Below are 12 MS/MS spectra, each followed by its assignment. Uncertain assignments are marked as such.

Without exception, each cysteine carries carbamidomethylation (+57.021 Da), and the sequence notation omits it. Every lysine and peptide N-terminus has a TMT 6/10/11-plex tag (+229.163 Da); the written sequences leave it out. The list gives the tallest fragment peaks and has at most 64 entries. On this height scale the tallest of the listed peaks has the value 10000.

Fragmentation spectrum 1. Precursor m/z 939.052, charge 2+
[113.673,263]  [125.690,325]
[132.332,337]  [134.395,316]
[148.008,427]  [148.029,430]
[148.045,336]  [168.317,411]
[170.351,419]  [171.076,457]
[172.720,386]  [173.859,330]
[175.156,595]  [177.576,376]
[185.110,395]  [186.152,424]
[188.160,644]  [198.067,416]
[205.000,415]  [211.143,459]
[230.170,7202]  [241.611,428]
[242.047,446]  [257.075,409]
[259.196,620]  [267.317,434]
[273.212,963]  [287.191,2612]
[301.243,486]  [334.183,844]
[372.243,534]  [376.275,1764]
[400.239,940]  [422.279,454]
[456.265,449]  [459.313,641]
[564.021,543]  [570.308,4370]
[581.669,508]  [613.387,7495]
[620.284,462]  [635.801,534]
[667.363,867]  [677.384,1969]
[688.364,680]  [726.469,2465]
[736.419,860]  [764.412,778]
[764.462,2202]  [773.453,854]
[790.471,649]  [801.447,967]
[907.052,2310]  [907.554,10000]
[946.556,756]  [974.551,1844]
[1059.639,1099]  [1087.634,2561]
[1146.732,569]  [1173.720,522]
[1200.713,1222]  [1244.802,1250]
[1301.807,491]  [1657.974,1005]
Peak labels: [(376.275, "y1"), (677.384, "y4"), (790.471, "y5"), (287.191, "b1"), (400.239, "b2"), (570.308, "b4"), (667.363, "b5"), (764.412, "b6"), (974.551, "b8"), (1087.634, "b9"), (1200.713, "b10"), (259.196, "a1"), (372.243, "a2"), (736.419, "a6"), (946.556, "a8"), (1059.639, "a9"), (230.170, "cleaved tag")]
Ranked matches:
  GP(ox)P(ox)GPPPLILP(ox)GMK: tentative, 60%
  GP(ox)P(ox)GPPPLILPGM(ox)K: doubtful, 15%
The doubt is over which residue is modified.

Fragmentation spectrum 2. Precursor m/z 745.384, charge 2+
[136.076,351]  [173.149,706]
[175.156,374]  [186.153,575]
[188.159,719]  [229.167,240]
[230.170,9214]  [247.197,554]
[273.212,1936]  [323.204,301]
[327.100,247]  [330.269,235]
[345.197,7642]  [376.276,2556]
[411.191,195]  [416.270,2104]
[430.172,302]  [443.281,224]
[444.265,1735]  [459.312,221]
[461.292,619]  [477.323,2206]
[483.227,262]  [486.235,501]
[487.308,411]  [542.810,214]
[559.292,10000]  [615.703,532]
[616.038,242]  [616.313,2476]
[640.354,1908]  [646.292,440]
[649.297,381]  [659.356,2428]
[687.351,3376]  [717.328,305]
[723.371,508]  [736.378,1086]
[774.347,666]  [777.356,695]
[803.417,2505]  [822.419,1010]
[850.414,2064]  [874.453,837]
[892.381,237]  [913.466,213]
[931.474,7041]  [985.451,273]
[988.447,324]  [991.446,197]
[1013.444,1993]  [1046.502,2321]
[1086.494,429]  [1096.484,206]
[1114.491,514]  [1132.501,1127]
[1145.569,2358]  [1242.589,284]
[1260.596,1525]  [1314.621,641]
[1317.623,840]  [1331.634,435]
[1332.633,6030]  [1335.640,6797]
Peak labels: [(376.276, "y1"), (477.323, "y2"), (640.354, "y3"), (803.417, "y4"), (874.453, "y5"), (931.474, "y6"), (1046.502, "y7"), (1145.569, "y8"), (345.197, "b1"), (444.265, "b2"), (559.292, "b3"), (616.313, "b4"), (687.351, "b5"), (850.414, "b6"), (1013.444, "b7"), (1114.491, "b8"), (459.312, "y2-H2O"), (913.466, "y6-H2O"), (1096.484, "b8-H2O"), (416.270, "a2"), (659.356, "a5"), (822.419, "a6"), (985.451, "a7"), (1086.494, "a8"), (736.378, "precursor-H2O++"), (327.100, "YM(diox) internal"), (136.076, "Y immonium"), (230.170, "cleaved tag")]
Ranked matches:
  DVDGAYM(diox)TK: fairly confident, 90%
Protein: Keratin, type II cytoskeletal 1 (KRT1, P04264); Location: 290-298

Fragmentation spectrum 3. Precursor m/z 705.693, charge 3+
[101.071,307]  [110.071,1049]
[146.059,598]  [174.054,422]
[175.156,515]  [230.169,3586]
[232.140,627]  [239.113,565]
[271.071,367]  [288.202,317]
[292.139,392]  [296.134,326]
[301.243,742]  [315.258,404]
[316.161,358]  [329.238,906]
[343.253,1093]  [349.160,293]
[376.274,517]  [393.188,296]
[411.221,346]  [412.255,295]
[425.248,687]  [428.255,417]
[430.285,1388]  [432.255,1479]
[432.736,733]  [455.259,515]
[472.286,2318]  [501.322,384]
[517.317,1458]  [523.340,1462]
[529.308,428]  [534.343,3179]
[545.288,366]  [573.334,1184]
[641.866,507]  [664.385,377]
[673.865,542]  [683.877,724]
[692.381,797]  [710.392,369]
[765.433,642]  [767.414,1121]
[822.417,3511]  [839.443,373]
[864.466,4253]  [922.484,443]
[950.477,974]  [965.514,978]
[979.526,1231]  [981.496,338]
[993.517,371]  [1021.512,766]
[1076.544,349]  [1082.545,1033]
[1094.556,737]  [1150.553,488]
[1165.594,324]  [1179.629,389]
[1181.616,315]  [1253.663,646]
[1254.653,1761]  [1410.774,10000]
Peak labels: [(288.202, "y2"), (472.286, "y4"), (573.334, "y5"), (710.392, "y6"), (767.414, "y7"), (864.466, "y8"), (432.736, "y8++"), (965.514, "y9"), (1094.556, "y10"), (1165.594, "y11"), (343.253, "b1"), (430.285, "b2"), (517.317, "b3"), (822.417, "b5"), (950.477, "b6"), (1021.512, "b7"), (1150.553, "b8"), (455.259, "y4-NH3"), (692.381, "y6-H2O"), (1076.544, "y10-H2O"), (315.258, "a1"), (922.484, "a6"), (993.517, "a7"), (292.139, "PGH internal"), (296.134, "GHT internal"), (393.188, "TPGH internal"), (101.071, "Q immonium"), (110.071, "H immonium"), (230.169, "cleaved tag")]
Ranked matches:
  LSSW(kyn)DQAETPGHTPSLR: fairly confident, 90%
Protein: Splicing factor 3B subunit 1 (Sf3b1, Q99NB9); Location: 215-231

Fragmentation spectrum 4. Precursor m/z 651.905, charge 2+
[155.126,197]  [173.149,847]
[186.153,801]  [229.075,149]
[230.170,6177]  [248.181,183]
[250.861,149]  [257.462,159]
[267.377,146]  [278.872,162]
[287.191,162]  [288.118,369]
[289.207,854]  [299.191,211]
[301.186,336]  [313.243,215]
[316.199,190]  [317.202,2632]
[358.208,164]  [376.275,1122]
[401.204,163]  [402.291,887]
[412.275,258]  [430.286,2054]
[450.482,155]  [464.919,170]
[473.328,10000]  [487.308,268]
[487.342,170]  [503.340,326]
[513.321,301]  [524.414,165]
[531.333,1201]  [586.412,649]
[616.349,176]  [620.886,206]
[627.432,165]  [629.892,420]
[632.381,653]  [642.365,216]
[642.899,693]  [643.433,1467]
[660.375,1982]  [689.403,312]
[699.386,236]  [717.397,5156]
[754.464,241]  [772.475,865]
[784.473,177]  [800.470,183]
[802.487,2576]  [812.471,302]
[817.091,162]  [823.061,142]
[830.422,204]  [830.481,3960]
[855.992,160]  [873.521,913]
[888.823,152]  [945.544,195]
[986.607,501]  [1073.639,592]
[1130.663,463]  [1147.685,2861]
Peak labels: [(376.275, "y1"), (473.328, "y2"), (586.412, "y3"), (643.433, "y4"), (772.475, "y5"), (873.521, "y6"), (986.607, "y7"), (317.202, "b1"), (430.286, "b2"), (531.333, "b3"), (660.375, "b4"), (717.397, "b5"), (830.481, "b6"), (754.464, "y5-H2O"), (412.275, "b2-H2O"), (513.321, "b3-H2O"), (642.365, "b4-H2O"), (699.386, "b5-H2O"), (812.471, "b6-H2O"), (289.207, "a1"), (402.291, "a2"), (503.340, "a3"), (632.381, "a4"), (689.403, "a5"), (802.487, "a6"), (642.899, "precursor-H2O++"), (288.118, "TEG internal"), (401.204, "LTEG internal"), (230.170, "cleaved tag")]
Ranked matches:
  SLTEGLPK: confident, 99%
Protein: Neurofilament heavy polypeptide (Nefh, P19246); Location: 419-426

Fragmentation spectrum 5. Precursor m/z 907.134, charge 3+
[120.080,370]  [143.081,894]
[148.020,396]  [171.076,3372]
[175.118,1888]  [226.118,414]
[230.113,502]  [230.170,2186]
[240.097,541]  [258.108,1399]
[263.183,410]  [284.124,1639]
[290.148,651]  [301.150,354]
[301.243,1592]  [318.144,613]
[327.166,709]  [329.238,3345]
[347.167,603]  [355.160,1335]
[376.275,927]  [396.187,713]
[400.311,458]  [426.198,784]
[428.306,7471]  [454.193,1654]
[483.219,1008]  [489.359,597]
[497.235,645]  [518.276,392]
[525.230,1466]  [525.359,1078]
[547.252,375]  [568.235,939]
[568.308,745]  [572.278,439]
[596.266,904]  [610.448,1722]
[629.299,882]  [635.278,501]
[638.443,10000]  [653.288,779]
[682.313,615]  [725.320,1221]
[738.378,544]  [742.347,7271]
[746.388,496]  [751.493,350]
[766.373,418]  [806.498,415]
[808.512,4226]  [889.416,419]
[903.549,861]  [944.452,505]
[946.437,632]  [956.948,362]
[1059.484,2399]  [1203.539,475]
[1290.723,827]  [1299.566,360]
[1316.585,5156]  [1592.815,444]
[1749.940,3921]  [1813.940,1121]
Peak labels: [(175.118, "y1"), (290.148, "y2"), (347.167, "y3"), (572.278, "y5"), (629.299, "y6"), (742.347, "y7"), (889.416, "y8"), (946.437, "y9"), (1059.484, "y10"), (1203.539, "y12"), (1316.585, "y13"), (329.238, "b1"), (428.306, "b2"), (525.359, "b3"), (638.443, "b4"), (751.493, "b5"), (808.512, "b6"), (1290.723, "b12"), (725.320, "y7-NH3"), (1299.566, "y13-NH3"), (903.549, "b7-H2O"), (301.243, "a1"), (400.311, "a2"), (610.448, "a4"), (143.081, "AA internal"), (171.076, "P(ox)G internal"), (226.118, "PQ internal"), (240.097, "P(ox)GS-H2O internal"), (258.108, "P(ox)GS internal"), (284.124, "P(ox)GP(ox) internal"), (318.144, "P(ox)GF internal"), (355.160, "P(ox)P(ox)GA internal"), (396.187, "P(ox)GPQ internal"), (426.198, "P(ox)P(ox)GAA internal"), (454.193, "P(ox)GP(ox)P(ox)G internal"), (483.219, "P(ox)P(ox)GAAG internal"), (525.230, "P(ox)GP(ox)P(ox)GA internal"), (568.235, "P(ox)GPQGD internal"), (120.080, "F immonium"), (230.170, "cleaved tag")]
Ranked matches:
  VVPLP(ox)GP(ox)P(ox)GAAGLP(ox)GSP(ox)GFP(ox)GPQGDR: leaning, 75%

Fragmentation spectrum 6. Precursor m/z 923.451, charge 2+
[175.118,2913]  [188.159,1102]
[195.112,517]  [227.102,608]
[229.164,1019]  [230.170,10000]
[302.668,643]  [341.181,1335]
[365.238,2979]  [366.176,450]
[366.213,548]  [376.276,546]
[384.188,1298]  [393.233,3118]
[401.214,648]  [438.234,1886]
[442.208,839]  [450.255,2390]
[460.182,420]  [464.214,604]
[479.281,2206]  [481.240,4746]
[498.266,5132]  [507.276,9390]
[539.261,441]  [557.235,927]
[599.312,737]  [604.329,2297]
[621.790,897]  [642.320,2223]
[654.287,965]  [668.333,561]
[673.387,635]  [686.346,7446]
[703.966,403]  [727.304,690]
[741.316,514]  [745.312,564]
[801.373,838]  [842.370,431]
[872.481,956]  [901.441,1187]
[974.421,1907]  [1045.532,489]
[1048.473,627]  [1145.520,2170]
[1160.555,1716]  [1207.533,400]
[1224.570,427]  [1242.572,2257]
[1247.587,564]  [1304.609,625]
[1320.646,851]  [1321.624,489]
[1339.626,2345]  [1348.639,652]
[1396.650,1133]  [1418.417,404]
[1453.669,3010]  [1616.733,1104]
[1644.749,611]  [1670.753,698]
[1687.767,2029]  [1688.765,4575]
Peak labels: [(175.118, "y1"), (401.214, "y3"), (498.266, "y4"), (599.312, "y5"), (686.346, "y6"), (801.373, "y7"), (1048.473, "y9"), (1145.520, "y10"), (1242.572, "y11"), (621.790, "y11++"), (1339.626, "y12"), (1396.650, "y13"), (1453.669, "y14"), (393.233, "b1"), (450.255, "b2"), (507.276, "b3"), (604.329, "b4"), (1045.532, "b8"), (1160.555, "b9"), (1247.587, "b10"), (1348.639, "b11"), (384.188, "y3-NH3"), (481.240, "y4-NH3"), (668.333, "y6-H2O"), (974.421, "y8-NH3"), (1224.570, "y11-H2O"), (1321.624, "y12-H2O"), (365.238, "a1"), (479.281, "a3"), (1320.646, "a11"), (195.112, "PP internal"), (227.102, "PE internal"), (442.208, "PPGW(kyn) internal"), (460.182, "PGW(kyn)D internal"), (539.261, "PPPGW(kyn) internal"), (557.235, "PPGW(kyn)D internal"), (654.287, "PPPGW(kyn)D internal"), (230.170, "cleaved tag")]
Ranked matches:
  YGGPPPGW(kyn)DSTPPER: fairly confident, 90%
Protein: APOBEC1 complementation factor (A1cf, Q5YD48); Location: 40-54

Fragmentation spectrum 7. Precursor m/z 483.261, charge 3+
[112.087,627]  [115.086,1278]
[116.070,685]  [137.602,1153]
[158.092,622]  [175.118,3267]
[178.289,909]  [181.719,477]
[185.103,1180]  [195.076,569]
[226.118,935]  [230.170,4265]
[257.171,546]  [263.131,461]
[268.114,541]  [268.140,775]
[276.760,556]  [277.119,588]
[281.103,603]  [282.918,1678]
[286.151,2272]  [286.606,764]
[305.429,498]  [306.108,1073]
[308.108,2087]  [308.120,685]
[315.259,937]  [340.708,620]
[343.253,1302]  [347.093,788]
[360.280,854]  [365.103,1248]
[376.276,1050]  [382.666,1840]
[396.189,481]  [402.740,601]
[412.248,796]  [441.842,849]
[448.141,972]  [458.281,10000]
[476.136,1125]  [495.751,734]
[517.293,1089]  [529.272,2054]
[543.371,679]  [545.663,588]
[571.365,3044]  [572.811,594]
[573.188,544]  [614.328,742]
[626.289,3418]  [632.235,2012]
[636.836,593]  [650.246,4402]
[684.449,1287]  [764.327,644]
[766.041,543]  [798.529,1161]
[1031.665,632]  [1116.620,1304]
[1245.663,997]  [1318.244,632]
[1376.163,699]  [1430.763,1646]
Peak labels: [(175.118, "y1"), (277.119, "y4++"), (764.327, "y6"), (382.666, "y6++"), (495.751, "y8++"), (343.253, "b1"), (458.281, "b2"), (571.365, "b3"), (684.449, "b4"), (158.092, "y1-NH3"), (268.114, "y4-H2O++"), (650.246, "y5-NH3"), (315.259, "a1"), (543.371, "a3"), (112.087, "R-NH3 immonium"), (230.170, "cleaved tag")]
Ranked matches:
  IDIIPNPQER plus an aluminium ion in place of three protons (+23.958 Da), site not determined: fairly confident, 90%
Protein: Heat shock protein HSP 90-beta (Hsp90ab1, P11499); Location: 73-82

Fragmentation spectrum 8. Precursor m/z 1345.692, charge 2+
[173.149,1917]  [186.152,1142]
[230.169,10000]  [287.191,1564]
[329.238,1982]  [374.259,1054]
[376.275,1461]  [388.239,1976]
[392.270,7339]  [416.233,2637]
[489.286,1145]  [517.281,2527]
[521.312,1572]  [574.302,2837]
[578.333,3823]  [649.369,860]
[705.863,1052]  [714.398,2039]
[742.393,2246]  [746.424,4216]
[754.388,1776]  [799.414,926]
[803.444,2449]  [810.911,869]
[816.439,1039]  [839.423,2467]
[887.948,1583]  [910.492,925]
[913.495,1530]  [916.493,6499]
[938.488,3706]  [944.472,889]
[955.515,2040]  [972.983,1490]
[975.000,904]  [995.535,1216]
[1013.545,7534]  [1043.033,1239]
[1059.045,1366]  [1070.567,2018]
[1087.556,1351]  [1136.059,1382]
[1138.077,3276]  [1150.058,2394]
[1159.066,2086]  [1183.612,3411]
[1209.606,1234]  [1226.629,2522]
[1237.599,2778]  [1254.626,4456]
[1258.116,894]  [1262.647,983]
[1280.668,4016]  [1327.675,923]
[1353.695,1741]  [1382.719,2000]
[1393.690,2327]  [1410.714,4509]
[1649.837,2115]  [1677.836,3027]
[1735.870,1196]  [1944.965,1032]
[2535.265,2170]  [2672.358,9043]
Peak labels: nothing assigned
Ranked matches: unassigned

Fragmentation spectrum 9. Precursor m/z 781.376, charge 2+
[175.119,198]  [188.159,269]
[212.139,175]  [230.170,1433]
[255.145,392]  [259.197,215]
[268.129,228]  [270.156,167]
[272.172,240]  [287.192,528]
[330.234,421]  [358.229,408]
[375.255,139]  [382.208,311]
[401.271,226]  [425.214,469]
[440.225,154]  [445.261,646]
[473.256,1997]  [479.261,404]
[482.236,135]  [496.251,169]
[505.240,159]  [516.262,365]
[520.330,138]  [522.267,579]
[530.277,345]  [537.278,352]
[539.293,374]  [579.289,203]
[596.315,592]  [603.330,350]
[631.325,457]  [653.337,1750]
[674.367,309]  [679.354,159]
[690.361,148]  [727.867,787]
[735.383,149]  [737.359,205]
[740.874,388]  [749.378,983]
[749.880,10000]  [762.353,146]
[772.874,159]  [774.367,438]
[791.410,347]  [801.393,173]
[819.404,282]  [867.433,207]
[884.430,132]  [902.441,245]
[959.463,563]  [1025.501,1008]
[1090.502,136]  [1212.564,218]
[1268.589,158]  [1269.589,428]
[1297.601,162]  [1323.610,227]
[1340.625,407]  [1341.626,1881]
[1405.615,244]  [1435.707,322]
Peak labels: [(175.119, "y1"), (272.172, "y2"), (539.293, "y5"), (596.315, "y6"), (287.192, "b1"), (358.229, "b2"), (473.256, "b3"), (530.277, "b4"), (631.325, "b5"), (819.404, "b7"), (255.145, "y2-NH3"), (425.214, "y4-NH3"), (522.267, "y5-NH3"), (579.289, "y6-NH3"), (679.354, "y7-CH4SO"), (867.433, "y9-CH4SO"), (1025.501, "y11-CH4SO"), (801.393, "b7-H2O"), (902.441, "b8-CH4SO"), (959.463, "b9-CH4SO"), (259.197, "a1"), (330.234, "a2"), (445.261, "a3"), (603.330, "a5"), (791.410, "a7"), (749.378, "precursor-CH4SO++"), (268.129, "GPP(ox) internal"), (230.170, "cleaved tag")]
Ranked matches:
  GADGTSTM(ox)GPP(ox)GPR: leaning, 70%

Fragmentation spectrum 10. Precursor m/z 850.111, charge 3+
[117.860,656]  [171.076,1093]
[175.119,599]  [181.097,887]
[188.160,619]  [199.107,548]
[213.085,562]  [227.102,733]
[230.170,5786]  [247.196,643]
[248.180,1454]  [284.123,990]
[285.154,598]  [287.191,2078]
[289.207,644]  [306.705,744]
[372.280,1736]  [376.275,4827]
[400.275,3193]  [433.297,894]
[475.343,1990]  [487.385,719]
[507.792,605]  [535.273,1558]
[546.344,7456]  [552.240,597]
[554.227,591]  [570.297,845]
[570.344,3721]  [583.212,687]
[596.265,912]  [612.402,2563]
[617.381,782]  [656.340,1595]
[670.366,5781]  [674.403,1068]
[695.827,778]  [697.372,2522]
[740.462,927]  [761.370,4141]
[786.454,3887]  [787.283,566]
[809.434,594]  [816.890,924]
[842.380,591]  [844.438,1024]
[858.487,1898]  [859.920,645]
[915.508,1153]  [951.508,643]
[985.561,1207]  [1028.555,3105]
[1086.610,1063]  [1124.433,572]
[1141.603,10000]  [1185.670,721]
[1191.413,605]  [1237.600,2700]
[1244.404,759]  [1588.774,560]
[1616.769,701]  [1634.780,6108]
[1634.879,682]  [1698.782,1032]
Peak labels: [(376.275, "y1"), (475.343, "y2"), (612.402, "y3"), (306.705, "y3++"), (740.462, "y4"), (985.561, "y7"), (1086.610, "y8"), (1185.670, "y9"), (535.273, "b3"), (761.370, "b5"), (697.372, "b5-CH4SO"), (289.207, "a1"), (230.170, "cleaved tag")]
Ranked matches:
  SM(ox)APEPTQSSTVTSSAQHVK with an M+1 precursor: fairly confident, 90%
Protein: Bridge-like lipid transfer protein family member 3B (Bltp3b, A2RSJ4); Location: 273-292

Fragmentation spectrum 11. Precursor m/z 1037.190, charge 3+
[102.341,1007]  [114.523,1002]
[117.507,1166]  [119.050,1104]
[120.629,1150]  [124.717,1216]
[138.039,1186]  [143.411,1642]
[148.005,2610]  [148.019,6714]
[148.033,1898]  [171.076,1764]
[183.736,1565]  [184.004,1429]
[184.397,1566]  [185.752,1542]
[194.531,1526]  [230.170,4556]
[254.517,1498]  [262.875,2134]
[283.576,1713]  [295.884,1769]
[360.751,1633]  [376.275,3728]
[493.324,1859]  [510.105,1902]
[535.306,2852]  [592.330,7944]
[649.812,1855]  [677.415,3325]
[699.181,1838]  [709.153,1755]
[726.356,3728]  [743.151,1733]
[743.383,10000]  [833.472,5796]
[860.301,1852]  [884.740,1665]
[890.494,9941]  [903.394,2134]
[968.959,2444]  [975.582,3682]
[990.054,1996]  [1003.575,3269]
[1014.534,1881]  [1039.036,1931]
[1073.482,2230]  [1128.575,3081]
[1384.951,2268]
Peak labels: [(743.383, "y7"), (1128.575, "y12"), (968.959, "y20++"), (535.306, "b3"), (592.330, "b4"), (833.472, "b6"), (890.494, "b7"), (1003.575, "b8"), (726.356, "y7-NH3"), (975.582, "a8"), (230.170, "cleaved tag")]
Ranked matches:
  GFTGLQGLP(ox)GP(ox)P(ox)GPNGEQGSAGIP(ox)GPFGPR: doubtful, 15%
  GFTGLQGLP(ox)GPP(ox)GP(ox)NGEQGSAGIP(ox)GPFGPR: doubtful, 15%
The doubt is over which residue is modified.

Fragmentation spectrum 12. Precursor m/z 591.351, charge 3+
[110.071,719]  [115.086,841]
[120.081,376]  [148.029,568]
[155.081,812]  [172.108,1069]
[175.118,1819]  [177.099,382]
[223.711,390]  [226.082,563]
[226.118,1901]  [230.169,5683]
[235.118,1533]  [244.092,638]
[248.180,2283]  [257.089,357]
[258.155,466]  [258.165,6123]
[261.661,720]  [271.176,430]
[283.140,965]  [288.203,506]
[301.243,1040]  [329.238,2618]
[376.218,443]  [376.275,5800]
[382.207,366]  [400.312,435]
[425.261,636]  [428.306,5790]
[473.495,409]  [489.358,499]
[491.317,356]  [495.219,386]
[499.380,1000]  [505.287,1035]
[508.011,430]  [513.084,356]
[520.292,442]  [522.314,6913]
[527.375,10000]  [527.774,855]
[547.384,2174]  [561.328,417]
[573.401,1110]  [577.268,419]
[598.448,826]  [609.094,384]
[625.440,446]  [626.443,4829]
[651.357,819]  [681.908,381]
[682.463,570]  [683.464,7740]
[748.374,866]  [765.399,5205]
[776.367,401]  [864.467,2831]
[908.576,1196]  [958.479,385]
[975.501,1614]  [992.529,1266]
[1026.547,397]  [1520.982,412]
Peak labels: [(175.118, "y1"), (288.203, "y2"), (425.261, "y3"), (522.314, "y4"), (261.661, "y4++"), (651.357, "y5"), (765.399, "y6"), (864.467, "y7"), (992.529, "y8"), (329.238, "b1"), (428.306, "b2"), (527.375, "b3"), (626.443, "b4"), (683.464, "b5"), (908.576, "b7"), (271.176, "y2-NH3"), (505.287, "y4-NH3"), (748.374, "y6-NH3"), (975.501, "y8-NH3"), (301.243, "a1"), (400.312, "a2"), (499.380, "a3"), (598.448, "a4"), (155.081, "GP internal"), (226.082, "NE-H2O internal"), (226.118, "PQ internal"), (235.118, "PH internal"), (244.092, "NE internal"), (283.140, "GPQ internal"), (382.207, "VGPQ internal"), (110.071, "H immonium"), (230.169, "cleaved tag")]
Ranked matches:
  VVVVGPQVNEPHIR: confident, 99%
Protein: Collagen alpha-1(VI) chain (Col6a1, Q04857); Location: 968-981

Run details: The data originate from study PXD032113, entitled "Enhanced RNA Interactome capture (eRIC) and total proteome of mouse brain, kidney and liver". The analysed material came from Mus musculus. Ex vivo enhanced RNA interactome capture (eRIC) was used to define the RNA-bound proteomes of mouse brain, kidney and liver, comparing UV-crosslinked organ cryosections with non-crosslinked controls and with the total proteome input. The protease here was trypsin. Measured on Orbitrap Fusion Lumos.